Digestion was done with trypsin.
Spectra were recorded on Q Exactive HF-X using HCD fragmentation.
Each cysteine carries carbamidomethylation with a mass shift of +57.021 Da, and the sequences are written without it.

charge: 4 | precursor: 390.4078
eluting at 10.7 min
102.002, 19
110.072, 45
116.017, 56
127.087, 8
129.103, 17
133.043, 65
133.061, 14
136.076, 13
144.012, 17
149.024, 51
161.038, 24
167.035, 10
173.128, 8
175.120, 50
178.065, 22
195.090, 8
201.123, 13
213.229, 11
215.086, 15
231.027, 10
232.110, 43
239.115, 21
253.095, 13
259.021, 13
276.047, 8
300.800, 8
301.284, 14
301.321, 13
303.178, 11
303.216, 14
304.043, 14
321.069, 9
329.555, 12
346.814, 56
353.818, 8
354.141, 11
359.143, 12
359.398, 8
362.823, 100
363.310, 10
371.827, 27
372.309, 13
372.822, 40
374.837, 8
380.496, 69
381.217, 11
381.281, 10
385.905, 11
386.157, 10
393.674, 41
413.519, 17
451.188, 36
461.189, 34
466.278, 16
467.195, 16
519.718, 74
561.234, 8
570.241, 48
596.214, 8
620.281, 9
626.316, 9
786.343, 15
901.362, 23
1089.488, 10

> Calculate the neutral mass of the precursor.
Computed: 1557.602 Da. Method: (m/z − 1.00728) × 4.

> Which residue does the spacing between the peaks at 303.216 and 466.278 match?
The gap is 163.062, which matches tyrosine (Y), residue mass 163.063.

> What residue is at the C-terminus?
Arginine, written R.

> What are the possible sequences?
CCVTHDCCYKR
Posterior probability: 0.99
Also possible: nothing close

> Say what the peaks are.
* 175.120 = y1 +R
* 303.216 = y2 +K
* 466.278 = y3 +Y
* 626.316 = y4 +C
* 786.343 = y5 +C
* 393.674 = y5²⁺
* 901.362 = y6 +D
* 451.188 = y6²⁺
* 519.718 = y7²⁺ +H
* 346.814 = y7³⁺
* 570.241 = y8²⁺ +T
* 380.496 = y8³⁺
* 413.519 = y9³⁺ +V
* 321.069 = b2 +CC
* 561.234 = y8-H2O²⁺
* 133.043 = a1
* 385.905 = precursor-H2O⁴⁺
* 173.128 = int. VT-CO
* 201.123 = int. VT
* 239.115 = int. TH
* 253.095 = int. HD
* 354.141 = int. THD
* 110.072 = imm H
* 136.076 = imm Y
* 386.157 = precursor-H2O⁴⁺ isotope

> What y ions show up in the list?
y1, y2, y3, y4, y5, y6, y7, y8 and y9.